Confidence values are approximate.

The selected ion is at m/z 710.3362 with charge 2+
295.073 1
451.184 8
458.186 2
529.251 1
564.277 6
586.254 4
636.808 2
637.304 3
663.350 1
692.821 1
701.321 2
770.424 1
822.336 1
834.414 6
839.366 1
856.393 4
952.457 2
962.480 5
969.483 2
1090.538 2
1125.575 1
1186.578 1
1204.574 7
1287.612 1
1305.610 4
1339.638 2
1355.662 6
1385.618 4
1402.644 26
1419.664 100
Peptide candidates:
  NTNQQGNVIRM[Oxidation]E 99%
Precursor mass error: +0.4 ppm; Matched intensity: 72%; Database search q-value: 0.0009; Taxon: Caenorhabditis elegans; Order not fixed by the main ion series: G6-N7
Ions assigned:
ion	m/z
precursor	1419.664
y10	1204.574
y7	834.414
y4	564.277
y8	962.480
b5	586.254
y11	1305.610
b8	856.393
y9	1090.538
b9	969.483
precursor-H2O++	701.321
b9-NH3	952.457
b11++	636.808
y11-H2O	1287.612
b8-NH3	839.366
b10	1125.575
y10-H2O	1186.578
y5	663.350

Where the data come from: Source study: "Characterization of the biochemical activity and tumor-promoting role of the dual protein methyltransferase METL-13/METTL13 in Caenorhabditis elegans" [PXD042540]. Sample origin: Caenorhabditis elegans. Enzyme used for proteolysis: Glu-C.